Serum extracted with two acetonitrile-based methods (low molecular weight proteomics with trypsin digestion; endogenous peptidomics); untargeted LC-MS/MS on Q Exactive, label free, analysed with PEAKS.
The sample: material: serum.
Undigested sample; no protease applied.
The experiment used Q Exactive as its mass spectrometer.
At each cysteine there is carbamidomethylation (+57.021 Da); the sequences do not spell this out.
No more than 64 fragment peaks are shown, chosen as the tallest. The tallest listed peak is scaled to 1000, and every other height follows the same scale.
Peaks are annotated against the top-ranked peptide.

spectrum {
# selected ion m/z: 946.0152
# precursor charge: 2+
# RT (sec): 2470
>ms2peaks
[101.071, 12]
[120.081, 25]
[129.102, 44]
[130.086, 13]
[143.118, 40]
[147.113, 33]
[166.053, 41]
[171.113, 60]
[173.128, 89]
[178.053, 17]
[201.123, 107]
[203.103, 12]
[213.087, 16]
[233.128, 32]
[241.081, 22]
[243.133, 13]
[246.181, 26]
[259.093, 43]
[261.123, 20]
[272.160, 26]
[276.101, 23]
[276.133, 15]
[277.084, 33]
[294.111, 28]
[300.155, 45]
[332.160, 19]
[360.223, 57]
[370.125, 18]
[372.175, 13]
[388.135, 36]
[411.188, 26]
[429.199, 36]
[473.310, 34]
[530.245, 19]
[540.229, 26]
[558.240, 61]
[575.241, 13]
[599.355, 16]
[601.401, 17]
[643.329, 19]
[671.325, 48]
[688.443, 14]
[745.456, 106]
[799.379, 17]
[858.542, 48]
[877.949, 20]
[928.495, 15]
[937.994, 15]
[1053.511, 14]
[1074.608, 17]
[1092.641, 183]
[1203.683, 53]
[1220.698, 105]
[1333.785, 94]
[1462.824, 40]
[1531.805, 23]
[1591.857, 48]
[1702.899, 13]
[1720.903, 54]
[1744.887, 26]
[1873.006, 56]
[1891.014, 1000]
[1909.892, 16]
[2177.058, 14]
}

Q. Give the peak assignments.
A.
mz,ion
101.07,imm. Q
120.08,imm. F
129.10,y1-H2O+
130.09,y1-NH3+
143.12,a2+
147.11,y1+
171.11,b2+
173.13,int SL-CO
201.12,int SL
241.08,int EE-H2O
243.13,int LE
246.18,y2+
259.09,int EE
272.16,a3+
276.13,int QF
300.16,b3+
360.22,y3+
370.13,int EEE-H2O
372.18,int LEE
388.14,int EEE
411.19,b4-H2O+
429.20,b4+
473.31,y4+
530.25,a5+
540.23,b5-H2O+
558.24,b5+
601.40,y5+
643.33,a6+
671.33,b6+
688.44,y6+
745.46,y7+
799.38,b7+
858.54,y8+
1092.64,y10+
1203.68,y11-NH3+
1220.70,y11+
1333.79,y12+
1462.82,y13+
1531.81,b14+
1591.86,y14+
1702.90,y15-H2O+
1720.90,y15+
1891.01,precursor+

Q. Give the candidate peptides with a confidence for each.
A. GLEEELQFSLGSKINVK
Reliability: almost certain, 99%
Other candidates: -

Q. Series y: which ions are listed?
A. y1, y2, y3, y4, y5, y6, y7, y8, y10, y11, y12, y13, y14 and y15.

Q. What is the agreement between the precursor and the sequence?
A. Error in ppm: +3.2 (calculated m/z 946.0122).

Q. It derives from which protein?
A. Complement C4-A (C4A, P0C0L4), residues 1353 to 1369 (shared; other genes: 1).